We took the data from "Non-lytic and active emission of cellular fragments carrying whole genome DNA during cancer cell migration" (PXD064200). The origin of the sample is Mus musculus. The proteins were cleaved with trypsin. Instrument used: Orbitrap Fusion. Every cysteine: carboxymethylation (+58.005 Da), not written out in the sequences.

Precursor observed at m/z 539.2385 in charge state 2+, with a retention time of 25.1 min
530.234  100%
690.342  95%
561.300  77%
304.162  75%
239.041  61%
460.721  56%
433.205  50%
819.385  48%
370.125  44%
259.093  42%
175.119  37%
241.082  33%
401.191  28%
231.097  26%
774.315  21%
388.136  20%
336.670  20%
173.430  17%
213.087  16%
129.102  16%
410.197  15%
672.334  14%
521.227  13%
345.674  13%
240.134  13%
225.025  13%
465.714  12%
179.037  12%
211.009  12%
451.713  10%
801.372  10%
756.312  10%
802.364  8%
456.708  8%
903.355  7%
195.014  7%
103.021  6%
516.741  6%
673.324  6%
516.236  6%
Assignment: EEEEEKER
Conf.: 90%
Chemical formula: C42H68N12O21; Error: +0.2 ppm; Explained intensity: 70%; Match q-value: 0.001; Neutral mass: 1076.462 Da
Assigned peaks: 175.119 is y1, 231.097 is a2, 241.082 is b2-H2O, 259.093 is b2, 304.162 is y2, 336.670 is y5-H2O²⁺, 345.674 is y5²⁺, 370.125 is b3-H2O, 388.136 is b3, 401.191 is y6-H2O²⁺, 410.197 is y6²⁺, 465.714 is y7-H2O²⁺, 530.234 is precursor-H2O²⁺, 561.300 is y4, 672.334 is y5-H2O, 690.342 is y5, 756.312 is b6-H2O, 774.315 is b6, 801.372 is y6-H2O, 802.364 is y6-NH3, 819.385 is y6, 903.355 is b7